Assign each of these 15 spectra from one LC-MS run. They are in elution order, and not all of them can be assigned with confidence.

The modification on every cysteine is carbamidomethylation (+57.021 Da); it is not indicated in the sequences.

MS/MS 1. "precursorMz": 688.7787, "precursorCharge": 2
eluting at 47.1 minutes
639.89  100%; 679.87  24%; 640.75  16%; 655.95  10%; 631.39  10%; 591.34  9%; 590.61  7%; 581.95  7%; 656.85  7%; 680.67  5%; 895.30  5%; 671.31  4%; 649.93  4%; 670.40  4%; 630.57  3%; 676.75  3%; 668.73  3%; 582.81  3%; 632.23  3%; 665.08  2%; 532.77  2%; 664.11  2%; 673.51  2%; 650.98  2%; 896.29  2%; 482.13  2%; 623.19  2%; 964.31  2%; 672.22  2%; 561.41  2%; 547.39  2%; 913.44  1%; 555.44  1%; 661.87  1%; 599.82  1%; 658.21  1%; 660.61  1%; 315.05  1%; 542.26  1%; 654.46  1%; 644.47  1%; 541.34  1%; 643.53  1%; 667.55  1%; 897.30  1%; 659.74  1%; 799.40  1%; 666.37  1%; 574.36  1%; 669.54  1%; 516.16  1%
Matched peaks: 581.95 y9 2+; 631.39 y10 2+; 895.30 b7; 532.77 y9-H3PO4 2+; 639.89 p-H3PO4 2+; 679.87 p-H2O 2+; 896.29 b7 13C
Call: DVS(ph)DERLS(ph)PAK [99%]
Modifications: phosphorylation on S3 and phosphorylation on S8
Elemental formula: C50H87N15O26P2
Protein: Microtubule-associated protein 1B (Map1b, P14873)
Organism: Mus musculus
Stretches of unproven order: S3-L7, S8-K11

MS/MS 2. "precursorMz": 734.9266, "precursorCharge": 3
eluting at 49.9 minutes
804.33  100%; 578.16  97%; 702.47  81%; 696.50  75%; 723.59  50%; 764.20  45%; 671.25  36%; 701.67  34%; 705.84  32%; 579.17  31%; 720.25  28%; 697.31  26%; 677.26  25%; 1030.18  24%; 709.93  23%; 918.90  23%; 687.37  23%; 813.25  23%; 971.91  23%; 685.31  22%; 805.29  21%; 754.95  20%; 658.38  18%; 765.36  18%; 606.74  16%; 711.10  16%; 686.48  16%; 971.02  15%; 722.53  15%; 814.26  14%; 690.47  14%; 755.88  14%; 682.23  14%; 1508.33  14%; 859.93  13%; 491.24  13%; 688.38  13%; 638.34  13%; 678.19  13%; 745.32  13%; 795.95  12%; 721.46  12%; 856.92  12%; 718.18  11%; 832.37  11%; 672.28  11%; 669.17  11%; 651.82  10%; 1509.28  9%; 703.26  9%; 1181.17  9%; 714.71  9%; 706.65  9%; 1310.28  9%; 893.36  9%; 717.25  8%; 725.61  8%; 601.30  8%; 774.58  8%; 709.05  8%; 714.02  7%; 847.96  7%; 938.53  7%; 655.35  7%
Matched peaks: 491.24 y4; 578.16 y5; 677.26 y6; 764.20 y7; 893.36 y8; 1181.17 b10; 1310.28 b11; 655.35 b11 2+; 720.25 b12 2+; 813.25 b14 2+; 856.92 b15 2+; 709.05 b6-H2O; 606.74 b11-H3PO4 2+; 671.25 b12-H3PO4 2+; 1508.33 b13-H2O; 714.71 b13-H3PO4 2+; 804.33 b14-H2O 2+; 847.96 b15-H2O 2+; 702.47 p-H3PO4 3+; 579.17 y5 13C; 678.19 y6 13C; 765.36 y7 13C; 1509.28 b13-H2O 13C
Call: MLAES(ph)DDS(ph)GDEESVSQTDK [90%]
Modifications: phosphorylation on S5 and phosphorylation on S8
Elemental formula: C79H129N21O46P2S
Protein: Oxysterol-binding protein 1 (Osbp, Q3B7Z2)
Organism: Mus musculus
Stretches of unproven order: M1-D10, Q16-K19

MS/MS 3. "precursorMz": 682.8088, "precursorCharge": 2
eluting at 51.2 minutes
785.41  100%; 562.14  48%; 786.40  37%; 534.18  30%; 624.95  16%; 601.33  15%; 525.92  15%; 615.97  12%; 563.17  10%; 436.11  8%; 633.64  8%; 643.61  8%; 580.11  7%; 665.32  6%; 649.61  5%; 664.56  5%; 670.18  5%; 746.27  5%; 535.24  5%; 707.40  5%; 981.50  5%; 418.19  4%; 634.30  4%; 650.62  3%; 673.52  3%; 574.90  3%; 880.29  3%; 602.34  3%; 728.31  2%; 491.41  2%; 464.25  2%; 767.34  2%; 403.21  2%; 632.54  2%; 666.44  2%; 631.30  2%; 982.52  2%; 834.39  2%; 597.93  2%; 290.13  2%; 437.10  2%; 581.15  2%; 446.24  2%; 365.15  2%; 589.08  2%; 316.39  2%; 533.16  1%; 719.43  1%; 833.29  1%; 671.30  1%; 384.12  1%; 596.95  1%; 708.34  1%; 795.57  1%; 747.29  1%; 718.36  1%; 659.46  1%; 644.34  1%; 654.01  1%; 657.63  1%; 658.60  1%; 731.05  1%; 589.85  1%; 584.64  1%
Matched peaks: 403.21 y3; 601.33 y5; 785.41 y7; 981.50 y9; 491.41 y9 2+; 574.90 y10 2+; 580.11 b5; 767.34 y7-H2O; 525.92 y10-H3PO4 2+; 562.14 b5-H2O; 746.27 b7-H2O; 563.17 b5-H2O 13C; 581.15 b5 13C; 602.34 y5 13C; 747.29 b7-H2O 13C; 786.40 y7 13C; 982.52 y9 13C
Call: ESS(ph)PVPSPTLDR [95%]
Modifications: phosphorylation on S3
Elemental formula: C54H90N15O24P
Protein: Spectrin beta chain, non-erythrocytic 1 (Sptbn1, Q62261)
Organism: Mus musculus
Stretches of unproven order: E1-S2, P4-V5, P6-S7, P8-T9, L10-R12

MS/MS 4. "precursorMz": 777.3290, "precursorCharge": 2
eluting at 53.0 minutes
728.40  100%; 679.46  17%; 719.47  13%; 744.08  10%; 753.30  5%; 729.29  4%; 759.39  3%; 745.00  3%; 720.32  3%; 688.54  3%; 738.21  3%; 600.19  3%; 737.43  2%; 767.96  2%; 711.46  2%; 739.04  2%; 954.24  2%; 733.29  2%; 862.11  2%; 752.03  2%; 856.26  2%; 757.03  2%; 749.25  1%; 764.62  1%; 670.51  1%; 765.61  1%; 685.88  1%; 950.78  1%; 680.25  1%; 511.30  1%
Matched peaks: 600.19 b5; 728.40 p-H3PO4 2+
Call: IRQSDS(ph)NAS(ph)FLR [65%]; else IRQS(ph)DS(ph)NASFLR [15%]; else IRQS(ph)DSNAS(ph)FLR [10%]
Protein: Isoform 2 of Ankyrin-2 (Ank2, Q8C8R3-2)
Organism: Mus musculus

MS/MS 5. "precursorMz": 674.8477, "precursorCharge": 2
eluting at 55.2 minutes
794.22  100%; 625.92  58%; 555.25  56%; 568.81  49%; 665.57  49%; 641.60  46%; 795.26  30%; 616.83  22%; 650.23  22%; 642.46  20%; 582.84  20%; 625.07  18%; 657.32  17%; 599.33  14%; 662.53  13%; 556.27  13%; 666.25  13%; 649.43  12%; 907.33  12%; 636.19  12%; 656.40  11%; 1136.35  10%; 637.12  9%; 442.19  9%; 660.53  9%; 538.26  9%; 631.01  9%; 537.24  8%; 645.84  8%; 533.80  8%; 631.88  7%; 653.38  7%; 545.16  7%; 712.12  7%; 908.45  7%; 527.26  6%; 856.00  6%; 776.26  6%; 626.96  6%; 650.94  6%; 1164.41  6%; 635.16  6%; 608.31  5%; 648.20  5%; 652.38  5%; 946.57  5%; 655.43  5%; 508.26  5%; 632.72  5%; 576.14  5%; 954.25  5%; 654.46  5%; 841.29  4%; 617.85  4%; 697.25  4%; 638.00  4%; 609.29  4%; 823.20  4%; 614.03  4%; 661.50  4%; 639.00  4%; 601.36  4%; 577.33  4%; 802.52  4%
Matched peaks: 697.25 y7; 794.22 y8; 907.33 y9; 1136.35 y11; 568.81 y11 2+; 442.19 b4; 555.25 b5; 652.38 b6; 599.33 y7-H3PO4; 776.26 y8-H2O; 537.24 b5-H2O; 538.26 b5-NH3; 527.26 a5; 625.92 p-H3PO4 2+; 665.57 p-H2O 2+; 556.27 b5 13C; 795.26 y8 13C; 908.45 y9 13C
Call: VITQIPGATS(ph)PGK [80%]; else VITQIPGAT(ph)SPGK [20%]
Protein: G protein-regulated inducer of neurite outgrowth 1 (Gprin1, Q3UNH4)
Organism: Mus musculus

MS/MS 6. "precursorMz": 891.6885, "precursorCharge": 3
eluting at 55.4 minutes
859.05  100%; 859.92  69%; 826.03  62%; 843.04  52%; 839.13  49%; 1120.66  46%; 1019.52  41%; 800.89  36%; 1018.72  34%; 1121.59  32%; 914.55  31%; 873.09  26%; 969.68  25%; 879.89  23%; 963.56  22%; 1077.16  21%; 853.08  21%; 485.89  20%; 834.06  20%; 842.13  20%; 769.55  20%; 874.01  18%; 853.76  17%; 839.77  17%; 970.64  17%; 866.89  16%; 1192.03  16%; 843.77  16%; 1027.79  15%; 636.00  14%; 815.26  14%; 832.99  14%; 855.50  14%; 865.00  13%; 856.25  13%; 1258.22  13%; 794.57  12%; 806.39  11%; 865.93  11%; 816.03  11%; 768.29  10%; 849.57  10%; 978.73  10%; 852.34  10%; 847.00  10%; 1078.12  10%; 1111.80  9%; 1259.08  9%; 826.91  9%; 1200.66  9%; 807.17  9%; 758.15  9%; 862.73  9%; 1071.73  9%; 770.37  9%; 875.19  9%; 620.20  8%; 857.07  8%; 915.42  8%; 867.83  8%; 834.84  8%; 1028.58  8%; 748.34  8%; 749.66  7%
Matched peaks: 485.89 y7 2+; 758.15 y12 2+; 815.26 y13 2+; 873.09 y14 2+; 963.56 y15 2+; 1077.16 y17 2+; 1120.66 y18 2+; 1200.66 y19 2+; 800.89 y19 3+; 1258.22 y20 2+; 839.13 y20 3+; 620.20 b6; 748.34 b7; 852.34 b15 2+; 914.55 y15-H3PO4 2+; 1071.73 y18-H3PO4 2+; 636.00 y10 2+ or b11-H2O 2+; 859.05 p-H3PO4 3+
Call: SADCSVQT(ph)DDEDNADWEQPVRR [99%]
Modifications: phosphorylation on T8
Elemental formula: C103H158N33O47PS
Protein: Protein bassoon (Bsn, O88737)
Organism: Mus musculus
Stretches of unproven order: S1-A2, E11-D15, W16-R22

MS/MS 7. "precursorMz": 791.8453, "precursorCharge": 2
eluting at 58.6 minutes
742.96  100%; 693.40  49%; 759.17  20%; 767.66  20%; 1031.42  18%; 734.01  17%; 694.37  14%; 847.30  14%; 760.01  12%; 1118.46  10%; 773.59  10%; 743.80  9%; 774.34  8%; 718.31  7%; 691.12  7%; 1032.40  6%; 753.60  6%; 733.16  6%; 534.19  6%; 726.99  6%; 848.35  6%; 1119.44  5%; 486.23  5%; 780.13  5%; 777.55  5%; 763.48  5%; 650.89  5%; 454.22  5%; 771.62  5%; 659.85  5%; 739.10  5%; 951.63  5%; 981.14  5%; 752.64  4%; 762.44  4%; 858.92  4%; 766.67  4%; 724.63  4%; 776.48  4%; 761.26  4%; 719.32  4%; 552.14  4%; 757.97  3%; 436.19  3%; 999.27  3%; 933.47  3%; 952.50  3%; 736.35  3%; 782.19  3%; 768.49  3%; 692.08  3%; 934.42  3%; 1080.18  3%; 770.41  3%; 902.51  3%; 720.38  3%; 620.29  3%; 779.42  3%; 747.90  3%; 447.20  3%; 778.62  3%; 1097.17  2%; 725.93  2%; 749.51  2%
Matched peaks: 486.23 y4; 847.30 y7; 1031.42 y9; 1118.46 y10; 552.14 b5; 736.35 b7; 749.51 y7-H3PO4; 933.47 y9-H3PO4; 447.20 b4-H2O; 454.22 b5-H3PO4; 534.19 b5-H2O; 718.31 b7-H2O; 999.27 b10-H3PO4; 742.96 p-H3PO4 2+; 719.32 b7-H2O 13C; 848.35 y7 13C; 1032.40 y9 13C; 1119.44 y10 13C
Call: S(ph)PSLSPSPPS(ph)PIEK [65%]; else SPS(ph)LSPSPPS(ph)PIEK [20%]
Protein: Microtubule-associated protein 1B (Map1b, P14873)
Organism: Mus musculus

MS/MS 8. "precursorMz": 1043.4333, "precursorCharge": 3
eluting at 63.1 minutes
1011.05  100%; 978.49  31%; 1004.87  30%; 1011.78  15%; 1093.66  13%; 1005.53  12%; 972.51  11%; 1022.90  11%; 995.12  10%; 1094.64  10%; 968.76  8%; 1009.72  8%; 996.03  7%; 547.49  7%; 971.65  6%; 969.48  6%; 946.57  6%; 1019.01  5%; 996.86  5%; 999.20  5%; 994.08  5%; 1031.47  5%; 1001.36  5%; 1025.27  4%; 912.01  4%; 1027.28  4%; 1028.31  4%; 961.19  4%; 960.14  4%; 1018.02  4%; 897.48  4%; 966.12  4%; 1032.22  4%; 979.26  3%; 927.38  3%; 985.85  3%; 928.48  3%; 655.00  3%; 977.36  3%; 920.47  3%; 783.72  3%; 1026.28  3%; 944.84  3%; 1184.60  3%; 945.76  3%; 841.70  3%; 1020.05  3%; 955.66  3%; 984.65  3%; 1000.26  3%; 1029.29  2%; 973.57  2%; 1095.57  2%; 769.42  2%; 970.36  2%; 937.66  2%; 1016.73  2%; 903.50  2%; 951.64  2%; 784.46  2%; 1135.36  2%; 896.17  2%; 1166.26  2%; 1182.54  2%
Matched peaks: 769.42 y7; 897.48 y8; 1093.66 y10; 927.38 b8; 978.49 y9-H2O; 969.48 b18-H3PO4 2+; 1018.02 b19-H3PO4 2+; 995.12 y19-H3PO4 2+ or b27 3+; 1011.05 p-H3PO4 3+; 1094.64 y10 13C
Call: TPEEHGLYDGS(ph)T(ph)DEESGAPVQAAETLHK [20%]; else T(ph)PEEHGLYDGS(ph)TDEESGAPVQAAETLHK [20%]; else T(ph)PEEHGLYDGST(ph)DEESGAPVQAAETLHK [10%]; else TPEEHGLYDGS(ph)TDEES(ph)GAPVQAAETLHK [10%]

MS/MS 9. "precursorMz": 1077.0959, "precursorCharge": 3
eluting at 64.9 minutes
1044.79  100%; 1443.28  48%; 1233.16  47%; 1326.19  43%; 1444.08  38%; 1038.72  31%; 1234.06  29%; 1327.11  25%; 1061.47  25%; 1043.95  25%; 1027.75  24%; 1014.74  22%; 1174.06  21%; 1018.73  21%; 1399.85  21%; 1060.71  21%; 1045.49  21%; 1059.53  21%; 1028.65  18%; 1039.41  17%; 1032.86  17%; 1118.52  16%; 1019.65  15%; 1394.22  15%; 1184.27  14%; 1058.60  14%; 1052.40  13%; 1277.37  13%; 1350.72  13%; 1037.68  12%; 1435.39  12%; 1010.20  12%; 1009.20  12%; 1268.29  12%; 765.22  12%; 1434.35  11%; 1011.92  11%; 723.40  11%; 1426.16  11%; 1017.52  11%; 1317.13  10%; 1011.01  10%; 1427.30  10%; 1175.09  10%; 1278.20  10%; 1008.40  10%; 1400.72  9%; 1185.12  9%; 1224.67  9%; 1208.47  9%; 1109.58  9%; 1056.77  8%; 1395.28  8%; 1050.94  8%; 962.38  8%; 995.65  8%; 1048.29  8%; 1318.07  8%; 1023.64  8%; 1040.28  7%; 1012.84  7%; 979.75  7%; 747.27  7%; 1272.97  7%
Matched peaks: 723.40 y7; 1017.52 y17 2+; 1118.52 y19 2+; 1233.16 y21 2+; 1326.19 y22 2+; 1399.85 y23 2+; 1443.28 y24 2+; 995.65 y25 3+; 1048.29 y27 3+; 765.22 b7; 1109.58 b10; 1350.72 y23-H3PO4 2+; 1394.22 y24-H3PO4 2+; 747.27 b7-H2O; 1044.79 p-H3PO4 3+
Call: STGVSFWTQDSDENEQERQS(ph)DTEDGSSK [50%]; else STGVSFWTQDS(ph)DENEQERQSDTEDGSSK [15%]; else STGVSFWTQDSDENEQERQSDTEDGS(ph)SK [10%]; else STGVSFWTQDSDENEQERQSDTEDGSS(ph)K [10%]

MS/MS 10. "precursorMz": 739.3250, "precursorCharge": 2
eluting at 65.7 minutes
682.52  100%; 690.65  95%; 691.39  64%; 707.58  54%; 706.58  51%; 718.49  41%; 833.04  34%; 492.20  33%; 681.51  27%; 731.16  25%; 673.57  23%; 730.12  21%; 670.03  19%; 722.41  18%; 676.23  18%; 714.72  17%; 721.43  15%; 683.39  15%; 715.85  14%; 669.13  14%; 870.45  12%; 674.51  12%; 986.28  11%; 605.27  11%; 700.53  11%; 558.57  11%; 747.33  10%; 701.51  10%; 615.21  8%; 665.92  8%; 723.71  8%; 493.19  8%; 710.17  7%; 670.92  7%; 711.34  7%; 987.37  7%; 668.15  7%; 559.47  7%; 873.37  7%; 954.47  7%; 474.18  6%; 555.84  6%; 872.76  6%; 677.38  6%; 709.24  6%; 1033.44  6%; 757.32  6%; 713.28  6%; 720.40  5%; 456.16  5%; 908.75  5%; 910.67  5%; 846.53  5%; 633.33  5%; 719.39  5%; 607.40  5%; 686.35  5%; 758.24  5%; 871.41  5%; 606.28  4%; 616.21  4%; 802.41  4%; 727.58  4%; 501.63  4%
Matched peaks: 492.20 y4; 605.27 y5; 676.23 y6; 747.33 y7; 615.21 y11 2+; 665.92 y12 2+; 731.16 b6; 873.37 b8; 986.28 b9; 474.18 y4-H2O; 633.33 b6-H3PO4; 690.65 p-H3PO4 2+; 730.12 p-H2O 2+; 493.19 y4 13C; 606.28 y5 13C; 677.38 y6 13C; 987.37 b9 13C
Call: FTTS(ph)DVAAIETDK [50%]; else FTT(ph)SDVAAIETDK [30%]; else FT(ph)TSDVAAIETDK [20%]
Protein: Hexokinase-1 (Hk1, P17710)
Organism: Mus musculus

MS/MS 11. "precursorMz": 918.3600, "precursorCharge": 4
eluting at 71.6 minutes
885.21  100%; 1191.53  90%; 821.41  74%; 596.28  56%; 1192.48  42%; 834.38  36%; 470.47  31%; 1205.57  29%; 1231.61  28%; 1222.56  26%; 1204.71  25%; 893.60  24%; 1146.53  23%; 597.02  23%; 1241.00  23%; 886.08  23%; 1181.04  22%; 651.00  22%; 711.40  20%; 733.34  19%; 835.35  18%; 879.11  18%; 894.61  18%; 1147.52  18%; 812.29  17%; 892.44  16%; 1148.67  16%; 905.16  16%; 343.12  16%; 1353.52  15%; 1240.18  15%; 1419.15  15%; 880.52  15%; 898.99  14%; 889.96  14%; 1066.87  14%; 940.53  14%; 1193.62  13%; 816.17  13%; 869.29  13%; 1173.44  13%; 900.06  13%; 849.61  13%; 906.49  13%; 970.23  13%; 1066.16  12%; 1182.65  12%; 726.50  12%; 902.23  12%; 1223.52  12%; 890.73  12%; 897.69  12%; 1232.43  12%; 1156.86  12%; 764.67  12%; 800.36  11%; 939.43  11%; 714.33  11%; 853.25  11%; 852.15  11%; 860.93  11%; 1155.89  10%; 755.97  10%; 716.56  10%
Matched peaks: 834.38 y7; 1191.53 y10; 596.28 y10 2+; 970.23 y17 2+; 1066.87 b20 2+; 1146.53 b21 2+; 1419.15 b26 2+; 821.41 y22-H3PO4 3+; 812.29 b8-H3PO4; 1181.04 b22-H2O 2+; 1240.18 b24-H3PO4 2+; 1231.61 b23-H2O 2+ or y22-H3PO4 2+; 1353.52 b13 or b25 2+; 835.35 y7 13C; 1192.48 y10 13C
Call: GPSS(ph)QEDESGGLEDS(ph)PDRGACSTPEMPQFESVK [35%]; else GPS(ph)SQEDESGGLEDS(ph)PDRGACSTPEMPQFESVK [30%]; else GPSSQEDES(ph)GGLEDS(ph)PDRGACSTPEMPQFESVK [10%]

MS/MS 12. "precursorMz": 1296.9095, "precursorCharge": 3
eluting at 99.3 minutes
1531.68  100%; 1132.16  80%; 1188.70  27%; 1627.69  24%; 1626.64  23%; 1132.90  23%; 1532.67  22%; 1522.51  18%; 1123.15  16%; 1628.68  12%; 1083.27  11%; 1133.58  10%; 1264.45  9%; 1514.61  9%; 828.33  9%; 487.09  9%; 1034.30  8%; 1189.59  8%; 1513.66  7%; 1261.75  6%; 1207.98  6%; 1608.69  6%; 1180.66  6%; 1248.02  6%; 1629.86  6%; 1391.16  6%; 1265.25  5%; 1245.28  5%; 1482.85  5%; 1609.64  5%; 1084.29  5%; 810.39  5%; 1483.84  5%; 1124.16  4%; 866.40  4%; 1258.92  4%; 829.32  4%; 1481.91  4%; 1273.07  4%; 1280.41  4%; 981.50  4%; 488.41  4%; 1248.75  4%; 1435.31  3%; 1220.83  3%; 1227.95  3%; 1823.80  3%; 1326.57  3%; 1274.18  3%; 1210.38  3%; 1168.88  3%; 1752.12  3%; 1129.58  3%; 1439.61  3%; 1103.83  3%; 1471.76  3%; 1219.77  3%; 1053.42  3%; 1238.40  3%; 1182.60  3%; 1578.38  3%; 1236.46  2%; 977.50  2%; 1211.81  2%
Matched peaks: 487.09 y5; 866.40 y8; 981.50 y9; 1210.38 y11; 977.50 y18 2+; 1132.16 y21 2+; 1188.70 y22 2+; 1245.28 y23 2+; 1326.57 y24 2+; 1531.68 y28 2+; 828.33 b7; 1513.66 b13; 1626.64 b14; 1123.15 y21-H2O 2+; 1608.69 b14-H2O; 1083.27 y20 2+ or y21-H3PO4 2+; 1522.51 y28-H2O 2+ or y28-NH3 2+; 1264.45 p-H3PO4 3+; 829.32 b7 13C; 1627.69 b14 13C
Call: ESGLDYYPPSQYLLPVLEQDGAENTQDS(ph)PDGPASR [85%]
Modifications: phosphorylation on S28
Elemental formula: C165H247N42O65P
Protein: E3 ubiquitin-protein ligase LRSAM1 (Lrsam1, Q80ZI6)
Organism: Mus musculus
Stretches of unproven order: E1-Y7, P8-Q11, P15-L17, E18-N24, T25-Q26, S28-D30, G31-R35

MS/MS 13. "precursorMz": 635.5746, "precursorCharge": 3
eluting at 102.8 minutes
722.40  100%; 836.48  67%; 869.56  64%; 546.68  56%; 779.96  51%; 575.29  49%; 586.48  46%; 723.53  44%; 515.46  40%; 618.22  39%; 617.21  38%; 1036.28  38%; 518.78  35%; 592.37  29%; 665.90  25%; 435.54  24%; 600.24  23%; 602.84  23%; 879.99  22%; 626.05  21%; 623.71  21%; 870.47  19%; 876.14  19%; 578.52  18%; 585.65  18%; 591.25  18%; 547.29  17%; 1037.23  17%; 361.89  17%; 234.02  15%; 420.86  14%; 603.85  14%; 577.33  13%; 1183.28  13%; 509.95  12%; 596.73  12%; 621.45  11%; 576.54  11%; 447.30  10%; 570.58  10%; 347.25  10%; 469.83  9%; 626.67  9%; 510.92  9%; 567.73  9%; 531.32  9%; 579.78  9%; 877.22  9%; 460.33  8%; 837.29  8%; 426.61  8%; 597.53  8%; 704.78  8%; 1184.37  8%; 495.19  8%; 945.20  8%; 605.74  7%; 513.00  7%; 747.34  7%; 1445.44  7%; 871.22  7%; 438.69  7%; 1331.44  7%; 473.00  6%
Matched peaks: 234.02 y2; 347.25 y3; 460.33 y4; 575.29 y5; 722.40 y6; 361.89 y6 2+; 869.56 y7; 435.54 y7 2+; 515.46 y8 2+; 579.78 y9 2+; 618.22 b5; 747.34 b6; 876.14 b7; 438.69 b7 2+; 1036.28 b8; 518.78 b8 2+; 1183.28 b9; 592.37 b9 2+; 665.90 b10 2+; 1445.44 b11; 779.96 b12 2+; 836.48 b13 2+; 879.99 b14 2+; 600.24 b5-H2O; 469.83 b8-H3PO4 2+; 723.53 y6 13C; 870.47 y7 13C; 877.22 b7 13C; 1037.23 b8 13C; 1184.37 b9 13C
Call: APS(ph)S(ph)DEECFFDLLSK [99%]
Modifications: phosphorylation on S3 and phosphorylation on S4
Elemental formula: C76H115N17O34P2S
Protein: G-protein-signaling modulator 1 (Gpsm1, Q6IR34)
Organism: Mus musculus
Stretches of unproven order: A1-D5

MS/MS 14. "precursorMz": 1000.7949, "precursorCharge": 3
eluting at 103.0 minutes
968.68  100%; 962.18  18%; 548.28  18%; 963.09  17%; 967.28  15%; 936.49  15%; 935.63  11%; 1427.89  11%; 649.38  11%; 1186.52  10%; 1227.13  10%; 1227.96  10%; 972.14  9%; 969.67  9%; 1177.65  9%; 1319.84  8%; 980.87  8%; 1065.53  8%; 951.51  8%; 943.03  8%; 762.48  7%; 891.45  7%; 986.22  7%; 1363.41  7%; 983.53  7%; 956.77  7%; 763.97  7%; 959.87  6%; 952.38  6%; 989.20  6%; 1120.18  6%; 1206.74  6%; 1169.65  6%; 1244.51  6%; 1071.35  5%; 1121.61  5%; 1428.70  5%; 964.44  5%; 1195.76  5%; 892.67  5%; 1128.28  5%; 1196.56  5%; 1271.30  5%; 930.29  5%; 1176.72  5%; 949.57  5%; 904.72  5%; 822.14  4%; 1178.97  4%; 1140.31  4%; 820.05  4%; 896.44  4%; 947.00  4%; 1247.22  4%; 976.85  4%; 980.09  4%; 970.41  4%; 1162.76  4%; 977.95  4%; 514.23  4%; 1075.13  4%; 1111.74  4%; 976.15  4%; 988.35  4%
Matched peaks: 548.28 y5; 649.38 y6; 762.48 y7; 891.45 y8; 820.05 y15 2+; 1065.53 b10; 1120.18 b21 2+; 1176.72 b22 2+; 1227.13 b23 2+; 1319.84 b25 2+; 1427.89 b27 2+; 514.23 b5-H3PO4; 896.44 b9-H3PO4; 1206.74 b24-H3PO4 2+
Call: DSELS(ph)PPTSAPSLVSFDDLAELTGQDTK [55%]; else DSELSPPTS(ph)APSLVSFDDLAELTGQDTK [15%]; else DSELSPPT(ph)SAPSLVSFDDLAELTGQDTK [10%]; else DS(ph)ELSPPTSAPSLVSFDDLAELTGQDTK [5%]
Protein: TNFAIP3-interacting protein 1 (Tnip1, Q9WUU8)
Organism: Mus musculus

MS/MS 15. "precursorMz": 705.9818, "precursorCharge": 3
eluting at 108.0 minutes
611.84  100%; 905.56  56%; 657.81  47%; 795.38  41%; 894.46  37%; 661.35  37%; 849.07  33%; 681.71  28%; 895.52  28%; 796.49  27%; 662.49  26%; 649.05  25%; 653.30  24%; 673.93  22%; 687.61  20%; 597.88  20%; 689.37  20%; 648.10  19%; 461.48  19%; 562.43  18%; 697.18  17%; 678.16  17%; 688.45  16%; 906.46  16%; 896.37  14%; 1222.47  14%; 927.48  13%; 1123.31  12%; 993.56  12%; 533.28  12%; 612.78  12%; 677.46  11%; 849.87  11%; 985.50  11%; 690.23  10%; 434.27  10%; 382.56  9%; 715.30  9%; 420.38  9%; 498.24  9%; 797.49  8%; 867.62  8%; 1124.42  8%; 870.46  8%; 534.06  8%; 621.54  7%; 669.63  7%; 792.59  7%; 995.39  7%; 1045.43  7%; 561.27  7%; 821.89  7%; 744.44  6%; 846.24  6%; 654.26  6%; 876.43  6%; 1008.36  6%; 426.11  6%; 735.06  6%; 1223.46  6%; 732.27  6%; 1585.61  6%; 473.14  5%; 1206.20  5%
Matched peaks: 420.38 y3; 533.28 y4; 648.10 y5; 795.38 y6; 894.46 y7; 993.56 y8; 561.27 y9 2+; 732.27 y12 2+; 653.30 b6; 434.27 b8 2+; 995.39 b9; 498.24 b9 2+; 1123.31 b10; 562.43 b10 2+; 1222.47 b11; 611.84 b11 2+; 661.35 b12 2+; 735.06 b13 2+; 792.59 b14 2+; 849.07 b15 2+; 905.56 b16 2+; 985.50 b17 2+; 876.43 y7-H2O; 654.26 b6 13C; 796.49 y6 13C
Call: ASS(ph)PDDDVQQVVFDLICK [80%]; else AS(ph)SPDDDVQQVVFDLICK [20%]
Protein: Protein DOP1A (Dop1a, Q8BL99)
Organism: Mus musculus

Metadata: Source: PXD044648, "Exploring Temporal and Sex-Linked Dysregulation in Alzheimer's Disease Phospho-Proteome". The sample was prepared from Mus musculus. Conditions of this sample: material: hippocampus; time: 9 months of age; extract: TiO2-enriched phosphopeptides. Proteolysis: trypsin. Spectra were recorded on LTQ Orbitrap Elite using CID fragmentation. Fragments were measured at unit resolution, so match them within 0.5 m/z.